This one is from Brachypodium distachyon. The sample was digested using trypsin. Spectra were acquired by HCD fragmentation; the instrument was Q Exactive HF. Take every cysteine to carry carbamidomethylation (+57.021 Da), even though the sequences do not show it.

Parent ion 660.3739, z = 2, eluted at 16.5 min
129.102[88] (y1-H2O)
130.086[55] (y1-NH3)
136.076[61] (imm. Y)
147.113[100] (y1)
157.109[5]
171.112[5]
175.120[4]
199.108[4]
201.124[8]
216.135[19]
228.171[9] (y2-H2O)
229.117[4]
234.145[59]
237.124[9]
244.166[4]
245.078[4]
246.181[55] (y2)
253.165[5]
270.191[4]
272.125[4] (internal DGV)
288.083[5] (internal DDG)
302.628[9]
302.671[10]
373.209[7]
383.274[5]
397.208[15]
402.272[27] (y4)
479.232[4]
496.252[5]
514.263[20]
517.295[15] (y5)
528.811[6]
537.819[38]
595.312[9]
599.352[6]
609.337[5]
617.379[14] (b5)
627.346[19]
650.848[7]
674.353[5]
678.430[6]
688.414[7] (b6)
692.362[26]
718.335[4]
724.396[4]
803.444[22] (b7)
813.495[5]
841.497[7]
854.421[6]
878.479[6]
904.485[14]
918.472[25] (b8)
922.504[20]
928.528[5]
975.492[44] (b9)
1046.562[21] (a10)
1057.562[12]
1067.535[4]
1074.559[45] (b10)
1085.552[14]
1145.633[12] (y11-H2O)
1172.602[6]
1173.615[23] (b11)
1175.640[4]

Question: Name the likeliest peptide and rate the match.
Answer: RYALLADDGVVK
Confidence: very high, 99%
Not ruled out: -

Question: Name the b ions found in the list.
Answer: b5, b6, b7, b8, b9, b10 and b11.

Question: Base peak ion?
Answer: Ion y1 is the peak at m/z 147.113: the last residue (K), charge 1+.